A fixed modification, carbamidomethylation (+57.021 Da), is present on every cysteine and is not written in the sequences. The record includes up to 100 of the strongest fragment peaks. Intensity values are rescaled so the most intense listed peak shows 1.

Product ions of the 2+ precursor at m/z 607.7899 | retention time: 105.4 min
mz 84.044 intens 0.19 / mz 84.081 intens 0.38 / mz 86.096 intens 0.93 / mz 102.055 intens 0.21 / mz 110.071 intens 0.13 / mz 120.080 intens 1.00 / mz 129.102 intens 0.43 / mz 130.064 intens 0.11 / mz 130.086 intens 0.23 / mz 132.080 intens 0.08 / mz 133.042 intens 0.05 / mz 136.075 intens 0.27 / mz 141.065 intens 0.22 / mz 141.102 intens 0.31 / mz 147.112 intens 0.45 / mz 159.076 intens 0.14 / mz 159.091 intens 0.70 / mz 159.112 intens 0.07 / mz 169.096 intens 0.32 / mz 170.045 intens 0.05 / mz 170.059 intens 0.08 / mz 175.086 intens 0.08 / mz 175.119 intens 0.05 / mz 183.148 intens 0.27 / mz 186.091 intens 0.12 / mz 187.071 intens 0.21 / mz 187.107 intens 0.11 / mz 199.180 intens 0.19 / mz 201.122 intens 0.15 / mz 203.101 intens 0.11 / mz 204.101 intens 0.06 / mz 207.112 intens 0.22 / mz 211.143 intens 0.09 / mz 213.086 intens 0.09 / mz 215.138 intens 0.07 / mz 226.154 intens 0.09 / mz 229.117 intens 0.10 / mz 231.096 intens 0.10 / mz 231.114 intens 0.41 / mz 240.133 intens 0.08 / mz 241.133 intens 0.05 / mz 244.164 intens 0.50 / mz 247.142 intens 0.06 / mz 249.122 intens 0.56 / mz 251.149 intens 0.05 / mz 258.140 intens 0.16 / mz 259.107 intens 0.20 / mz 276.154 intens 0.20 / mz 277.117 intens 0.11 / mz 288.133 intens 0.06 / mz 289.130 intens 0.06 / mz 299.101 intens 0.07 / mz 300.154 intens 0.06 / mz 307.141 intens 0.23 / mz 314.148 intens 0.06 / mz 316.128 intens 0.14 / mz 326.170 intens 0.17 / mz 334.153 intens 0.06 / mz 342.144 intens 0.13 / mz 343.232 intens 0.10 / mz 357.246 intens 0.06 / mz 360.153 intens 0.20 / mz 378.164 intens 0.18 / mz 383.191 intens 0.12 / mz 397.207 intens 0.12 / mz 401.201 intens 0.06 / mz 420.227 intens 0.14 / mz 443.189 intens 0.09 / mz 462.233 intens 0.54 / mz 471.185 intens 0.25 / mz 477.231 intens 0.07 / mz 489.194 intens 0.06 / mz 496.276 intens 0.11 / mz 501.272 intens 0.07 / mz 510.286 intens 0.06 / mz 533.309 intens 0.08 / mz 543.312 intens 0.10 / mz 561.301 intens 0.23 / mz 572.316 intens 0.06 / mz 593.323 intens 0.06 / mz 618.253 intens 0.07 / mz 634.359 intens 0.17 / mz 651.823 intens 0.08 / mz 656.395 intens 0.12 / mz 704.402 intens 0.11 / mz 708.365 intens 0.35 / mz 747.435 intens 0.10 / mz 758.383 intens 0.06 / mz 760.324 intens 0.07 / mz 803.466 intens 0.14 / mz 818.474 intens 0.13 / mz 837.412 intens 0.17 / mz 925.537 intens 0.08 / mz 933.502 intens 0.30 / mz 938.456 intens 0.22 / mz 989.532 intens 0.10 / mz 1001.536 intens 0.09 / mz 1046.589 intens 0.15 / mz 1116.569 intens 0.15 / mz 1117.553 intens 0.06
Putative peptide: EFTEFVWEK [firm]
PTMs: none | Formula: C59H79N11O17 | Theoretical neutral mass: 1213.5655 Da
Fragment matches:
120.080 → F immonium
159.091 → W immonium
249.122 → a2
462.233 → y3
147.112 → y1
129.102 → y1-H2O
84.081 → K-NH3 immonium
708.365 → y5
561.301 → y4
130.086 → y1-NH3
938.456 → y7
102.055 → a1
276.154 → y2
259.107 → b2-H2O
360.153 → b3-H2O
84.044 → E-H2O immonium
378.164 → b3
837.412 → y6
258.140 → y2-H2O
277.117 → b2
477.231 → int TEFV
489.194 → b4-H2O

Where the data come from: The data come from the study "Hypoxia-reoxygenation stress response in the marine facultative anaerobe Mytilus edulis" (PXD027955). Species: Mytilus edulis. Conditions of this sample: material: digestive gland mitochondria; extract: phosphoprotein enrichment; treatment: hypoxia-reoxygenation (10 min anoxia, 15 min reoxygenation). Proteolysis was carried out with trypsin. Mass spectrometer: Q Exactive.